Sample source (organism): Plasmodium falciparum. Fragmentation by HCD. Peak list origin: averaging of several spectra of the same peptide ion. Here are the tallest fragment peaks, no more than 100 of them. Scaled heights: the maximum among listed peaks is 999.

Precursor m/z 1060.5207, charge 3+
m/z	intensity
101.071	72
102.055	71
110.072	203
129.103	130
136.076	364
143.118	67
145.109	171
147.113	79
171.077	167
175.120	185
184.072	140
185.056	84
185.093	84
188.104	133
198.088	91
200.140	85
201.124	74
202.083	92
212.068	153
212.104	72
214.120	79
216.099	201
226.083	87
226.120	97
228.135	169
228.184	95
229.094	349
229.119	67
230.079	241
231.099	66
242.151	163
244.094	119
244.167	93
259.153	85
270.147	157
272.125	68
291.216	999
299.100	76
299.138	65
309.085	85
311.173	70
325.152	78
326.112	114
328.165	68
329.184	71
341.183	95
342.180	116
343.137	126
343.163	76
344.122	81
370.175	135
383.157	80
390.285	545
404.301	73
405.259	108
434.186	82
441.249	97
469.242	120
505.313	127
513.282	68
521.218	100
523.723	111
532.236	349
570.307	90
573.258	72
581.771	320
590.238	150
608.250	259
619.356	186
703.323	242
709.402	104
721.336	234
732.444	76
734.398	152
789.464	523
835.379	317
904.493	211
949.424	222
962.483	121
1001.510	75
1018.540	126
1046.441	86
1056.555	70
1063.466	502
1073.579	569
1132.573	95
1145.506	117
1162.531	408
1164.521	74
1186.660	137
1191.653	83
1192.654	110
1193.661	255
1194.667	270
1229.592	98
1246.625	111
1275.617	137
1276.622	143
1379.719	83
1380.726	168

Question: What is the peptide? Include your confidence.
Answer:
  [iTRAQ4plex]-C[Carbamidomethyl]ESSINNNVIQSTTELNNNNGLNDVK[iTRAQ4plex] (prob. 99%)

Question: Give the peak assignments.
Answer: 101.071 imm(Q); 102.055 imm(E); 145.109 whole tag; 291.216 y1; 311.173 int. IQS-H2O; 328.165 int. NNV; 329.184 int. IQS; 342.180 int. INN; 343.137 int. NNN; 343.163 int. LND; 390.285 y2; 434.186 b2; 441.249 int. NNVI; 505.313 y3; 521.218 b3; 590.238 b4-H2O; 608.250 b4; 619.356 y4; 703.323 b5-H2O; 721.336 b5; 732.444 y5; 789.464 y6; 835.379 b6; 949.424 b7; 1046.441 b8-NH3; 1063.466 b8; 1145.506 b9-NH3; 1162.531 b9; 1275.617 b10; 1276.622 b10 13C

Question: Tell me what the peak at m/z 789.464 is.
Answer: m/z 789.464 corresponds to y6, i.e. the last 6 residues (GLNDVK), charge 1+.